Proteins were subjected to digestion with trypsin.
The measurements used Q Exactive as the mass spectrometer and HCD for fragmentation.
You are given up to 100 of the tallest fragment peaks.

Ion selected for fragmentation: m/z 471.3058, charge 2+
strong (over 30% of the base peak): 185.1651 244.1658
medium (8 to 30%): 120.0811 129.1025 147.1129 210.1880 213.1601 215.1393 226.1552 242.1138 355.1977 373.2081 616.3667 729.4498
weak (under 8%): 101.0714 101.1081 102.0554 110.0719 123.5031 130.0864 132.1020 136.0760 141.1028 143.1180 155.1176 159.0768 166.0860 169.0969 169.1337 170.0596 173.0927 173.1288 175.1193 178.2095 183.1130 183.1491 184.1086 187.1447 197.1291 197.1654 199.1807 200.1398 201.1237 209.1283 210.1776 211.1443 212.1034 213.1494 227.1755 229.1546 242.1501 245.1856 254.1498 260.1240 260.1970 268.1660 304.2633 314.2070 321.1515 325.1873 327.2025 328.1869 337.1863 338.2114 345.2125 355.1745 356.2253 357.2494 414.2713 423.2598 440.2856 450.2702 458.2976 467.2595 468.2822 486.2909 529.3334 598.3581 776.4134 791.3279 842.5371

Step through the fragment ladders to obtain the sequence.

Since the precursor at m/z 471.3058 has charge 2+, its neutral mass is 940.597 Da.

y series read C-terminus first; origin at water plus a proton (19.018):
y1 147.1129: +128.0951 = K
y2 244.1658: +97.0529 = P
y3 357.2494: +113.0836 = L/I
y4 458.2976: +101.0482 = T
y5 529.3334: +71.0358 = A
y6 616.3667: +87.0333 = S
y7 729.4498: +113.0831 = L/I
y8 842.5371: +113.0873 = L/I
Step from the last y ion to MH+: 99.07 = V

The peptide matched here is VILSATLPK; its mass is calculated as 940.596 Da. The mass differences alone cannot distinguish L from I.

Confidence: firm
Marked peaks: y1 147.1129, y2 244.1658, y3 357.2494, y4 458.2976, y5 529.3334, y6 616.3667, y7 729.4498, y8 842.5371, b2 213.1601, y1-H2O 129.1025, y1-NH3 130.0864, y2-H2O 226.1552, y4-H2O 440.2856, y6-H2O 598.3581, y7-H2O^2+ 356.2253, a2 185.1651, int(SA) 159.0768, int(AT) 173.0927, int(LS-CO) 173.1288, int(LS-H2O) 183.1130, int(LP-CO) 183.1491, int(TL-CO) 187.1447, int(TL-H2O) 197.1291, int(IL-CO) 199.1807, int(LS) 201.1237, int(LP) 211.1443, int(TL) 215.1393, int(IL) 227.1755, int(SAT-H2O) 242.1138, int(SAT) 260.1240, int(ILS) 314.2070, int(LSAT) 373.2081, imm K 101.1081